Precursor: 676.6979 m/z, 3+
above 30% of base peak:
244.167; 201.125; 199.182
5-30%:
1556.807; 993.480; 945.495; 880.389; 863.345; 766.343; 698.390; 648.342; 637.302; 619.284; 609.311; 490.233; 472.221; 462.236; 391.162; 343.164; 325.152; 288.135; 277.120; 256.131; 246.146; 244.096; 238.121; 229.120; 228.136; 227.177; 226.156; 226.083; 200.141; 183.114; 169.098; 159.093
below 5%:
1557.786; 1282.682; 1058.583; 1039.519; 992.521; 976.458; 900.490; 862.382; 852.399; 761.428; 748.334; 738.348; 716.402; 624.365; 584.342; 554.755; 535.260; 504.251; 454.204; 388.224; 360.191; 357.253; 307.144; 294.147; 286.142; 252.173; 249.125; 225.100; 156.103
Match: DIGTFVISHIGSEDSLLPK
How sure: probable
Other contenders: none found
Modifications: none
Calculated monoisotopic mass: 2027.0575 Da
Share of listed intensity explained: 31%
Bonds covered: 8 of 18
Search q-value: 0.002
Observed mass: 2027.072 Da
Specificity: one end was not made by the enzyme
Order taken from the database: D1-I2, T4-V6, S8-H9, G11-L16, P18-K19
Fragment annotation:
mz,ion
244.17,y2
357.25,y3
945.50,y9
1058.58,y10
1282.68,y12
698.39,y13^2
900.49,y17^2
229.12,b2
286.14,b3
226.16,y2-18
201.13,a2

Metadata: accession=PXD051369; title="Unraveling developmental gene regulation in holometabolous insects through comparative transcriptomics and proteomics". The specimen is from Bombyx mori. Conditions of this sample: material: whole animal; time: egg, freshly laid (white); stage: egg. Digestion enzyme: trypsin. Instrument: Orbitrap Exploris 480; fragmentation: HCD.